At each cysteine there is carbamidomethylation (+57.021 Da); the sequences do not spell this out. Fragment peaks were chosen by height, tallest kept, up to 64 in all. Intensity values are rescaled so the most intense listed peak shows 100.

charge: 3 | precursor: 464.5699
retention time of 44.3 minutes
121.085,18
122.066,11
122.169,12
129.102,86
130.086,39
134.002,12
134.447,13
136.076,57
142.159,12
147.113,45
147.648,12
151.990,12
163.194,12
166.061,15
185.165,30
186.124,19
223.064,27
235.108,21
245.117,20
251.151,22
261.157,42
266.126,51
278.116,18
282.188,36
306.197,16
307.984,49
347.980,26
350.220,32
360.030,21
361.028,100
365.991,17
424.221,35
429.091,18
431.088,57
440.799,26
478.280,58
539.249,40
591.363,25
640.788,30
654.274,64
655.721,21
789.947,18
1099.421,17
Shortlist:
1) VIHQIFDDYNK, 0.99
Modified residues: none; Chemical formula: C64H94N16O19; Precursor mass error: -0.2 ppm; Matched intensity: 42%; Protein match: Armadillo repeat protein PF16 (PBANKA_0917400, A0A509AJN7); Organism: Plasmodium berghei; Order not shown by the fragments: V1-H3
Peak identities: [(147.11, "y1"), (261.16, "y2"), (424.22, "y3"), (539.25, "y4"), (654.27, "y5"), (350.22, "b3"), (478.28, "b4"), (591.36, "b5"), (129.10, "y1-H2O"), (130.09, "y1-NH3"), (185.17, "a2"), (136.08, "imm. Y")]

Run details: Sample source (organism): Plasmodium berghei ANKA. The study examines how the cGMP-dependent protein kinase PKG controls calcium signals in malaria parasites through its partner protein ICM1. Phosphoproteomic analysis in Plasmodium berghei gametocytes maps a densely phosphorylated ICM1 region whose phosphorylation depends on PKG activity. Sample details: strain: ANKA. Enzymatic digestion was performed using trypsin. Measured on Orbitrap Fusion Lumos.